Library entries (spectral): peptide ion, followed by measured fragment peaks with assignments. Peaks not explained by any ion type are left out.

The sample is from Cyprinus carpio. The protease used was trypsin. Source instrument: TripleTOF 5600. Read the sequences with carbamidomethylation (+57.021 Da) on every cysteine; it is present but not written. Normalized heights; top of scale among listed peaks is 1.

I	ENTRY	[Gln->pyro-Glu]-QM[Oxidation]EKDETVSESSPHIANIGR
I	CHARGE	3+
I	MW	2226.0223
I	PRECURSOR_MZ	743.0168
m/e | int | assignment
251.1508 | 0.10 | internal-HI
390.7304 | 0.13 | y(7)++
459.2686 | 0.10 | y(4)
526.2763 | 0.10 | y(10)++
530.3114 | 0.57 | y(5)
567.2386 | 0.16 | b(5)-CH4SO
631.2413 | 0.29 | b(5)
634.3138 | 0.11 | y(12)++
643.3956 | 0.76 | y(6)
780.4487 | 0.32 | y(7)
798.8983 | 0.11 | y(15)++
856.4186 | 0.32 | y(16)++
861.3459 | 0.11 | b(7)
877.5007 | 1.00 | y(8)
964.5308 | 0.18 | y(9)
1029.4124 | 0.10 | b(9)-H2O
1051.5637 | 0.19 | y(10)
1180.6060 | 0.24 | y(11)
1245.5031 | 0.08 | b(11)-H2O
1249.6061 | 0.05 | y(12)-H2O
1267.6259 | 0.14 | y(12)
1332.5273 | 0.05 | b(12)-H2O
END
Posterior probability: 99%